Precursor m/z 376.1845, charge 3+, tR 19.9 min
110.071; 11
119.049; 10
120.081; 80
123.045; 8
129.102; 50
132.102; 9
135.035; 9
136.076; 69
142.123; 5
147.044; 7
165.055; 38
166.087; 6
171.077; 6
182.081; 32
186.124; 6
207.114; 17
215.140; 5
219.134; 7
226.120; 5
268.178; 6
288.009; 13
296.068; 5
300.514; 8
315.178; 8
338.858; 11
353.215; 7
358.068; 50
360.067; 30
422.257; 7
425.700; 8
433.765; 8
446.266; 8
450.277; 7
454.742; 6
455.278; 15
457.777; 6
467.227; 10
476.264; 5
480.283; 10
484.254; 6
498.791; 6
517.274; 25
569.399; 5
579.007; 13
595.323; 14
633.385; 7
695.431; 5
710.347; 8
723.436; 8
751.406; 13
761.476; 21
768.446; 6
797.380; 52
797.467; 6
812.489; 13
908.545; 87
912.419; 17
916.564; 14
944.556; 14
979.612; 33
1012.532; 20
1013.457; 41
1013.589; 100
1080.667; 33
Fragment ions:
* 182.081 = y1 +Y
* 467.227 = y3 +ER
* 595.323 = y4 +K
* 710.347 = y5 +D
* 797.380 = y6 +S
* 1013.457 = y8 +TD
* 215.140 = b2 +LT
* 136.076 = immonium Y
Peptide matches:
- LTDSDKERY: very strong, 99%
Modifications: none; Calculated mass: 1125.5302 Da; Mass error: +1.3 ppm; Matched intensity: 20%; Protein: Myocardial zonula adherens protein (MYZAP, P0CAP1); Taxon: Homo sapiens; Order not fixed by the main ion series: E7-R8

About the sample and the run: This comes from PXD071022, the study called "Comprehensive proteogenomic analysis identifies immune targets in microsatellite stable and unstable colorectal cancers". Species sampled: Homo sapiens. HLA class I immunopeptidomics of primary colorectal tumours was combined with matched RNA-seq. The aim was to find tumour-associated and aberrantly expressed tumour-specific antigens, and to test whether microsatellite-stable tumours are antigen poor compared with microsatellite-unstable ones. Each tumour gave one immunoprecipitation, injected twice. The peptides under study were measured in the absence of a protease digestion step. The measurements were made on Orbitrap Ascend.